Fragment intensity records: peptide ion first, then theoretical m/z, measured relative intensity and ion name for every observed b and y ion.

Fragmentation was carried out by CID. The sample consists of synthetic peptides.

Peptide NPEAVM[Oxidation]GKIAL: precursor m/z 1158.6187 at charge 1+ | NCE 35
341.146 1 b3
412.183 5 b4
444.318 1 y4
501.340 3 y5
511.251 10 b5
648.375 8 y6
658.286 16 b6
715.308 8 b7
747.443 6 y7
818.480 19 y8
843.403 36 b8
947.523 12 y9
956.487 100 b9
1027.524 73 b10
1044.576 11 y10

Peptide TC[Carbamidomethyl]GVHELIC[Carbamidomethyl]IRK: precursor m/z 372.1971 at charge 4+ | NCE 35
139.438 1 y3+++
147.113 2 y1
152.111 1 y2++
208.653 1 y3++
230.476 1 y5+++
262.086 8 b2
268.170 1 y6+++
278.121 5 b5++
288.668 4 y4++
303.214 2 y2
311.185 2 y7+++
319.107 1 b3
342.642 8 b6++
345.210 7 y5++
389.894 5 y9+++
399.184 2 b7++
401.752 6 y6++
408.901 100 y10+++
416.298 3 y3
418.175 2 b4
447.225 4 b11+++
455.726 2 b8++
466.273 16 y7++
534.803 12 y8++
555.234 1 b5
576.329 6 y4
584.337 1 y9++
612.848 2 y10++
670.334 1 b11++
684.277 1 b6
689.413 1 y5
797.361 1 b7
802.497 1 y6
910.445 1 b8
931.539 1 y7

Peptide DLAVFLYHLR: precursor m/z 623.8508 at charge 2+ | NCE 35
175.119 1 y1
229.118 19 b2
288.203 6 y2
300.155 37 b3
351.208 1 y5++
399.224 13 b4
425.262 27 y3
474.277 15 y7++
480.253 1 b8++
509.795 36 y8++
546.292 10 b5
588.325 43 y4
659.376 8 b6
701.409 33 y5
822.440 4 b7
848.478 100 y6
947.546 20 y7
959.499 7 b8
1018.583 10 y8
1072.583 6 b9